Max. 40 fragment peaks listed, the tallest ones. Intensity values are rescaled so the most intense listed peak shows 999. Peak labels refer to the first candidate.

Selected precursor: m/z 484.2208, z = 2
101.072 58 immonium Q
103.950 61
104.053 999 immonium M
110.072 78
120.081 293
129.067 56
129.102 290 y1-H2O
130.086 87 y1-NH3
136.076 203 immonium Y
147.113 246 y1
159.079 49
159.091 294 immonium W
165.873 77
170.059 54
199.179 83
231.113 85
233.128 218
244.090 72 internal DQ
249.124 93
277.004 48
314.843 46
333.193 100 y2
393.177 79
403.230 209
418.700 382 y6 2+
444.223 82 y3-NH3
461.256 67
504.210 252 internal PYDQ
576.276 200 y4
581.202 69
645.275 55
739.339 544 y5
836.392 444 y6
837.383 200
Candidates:
1) MPYDQWK (0.99)
PTMs: none | Calculated monoisotopic mass: 966.4269 Da | Error: +0.1 ppm | Explained intensity: 69% | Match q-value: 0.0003 | Taxon: Bacillus amyloliquefaciens | Order not fixed by the main ion series: D4-Q5

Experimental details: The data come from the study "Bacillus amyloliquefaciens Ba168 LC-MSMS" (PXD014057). Organism of origin: Bacillus amyloliquefaciens. Shotgun proteomic profiling of the secreted proteins of the biocontrol strain Bacillus amyloliquefaciens Ba168 to identify antimicrobial proteins active against apple blue mold (Penicillium expansum). A single culture supernatant protein sample was analysed; no comparative groups. Sample conditions: strain: Ba168 (CGMCC 6462); material: culture supernatant proteins; medium: inorganic nitrogen medium (glucose, ammonium sulfate); time: 72 h; extract: ammonium sulfate precipitate, tryptic digest. Digested with trypsin. Recorded on Q Exactive.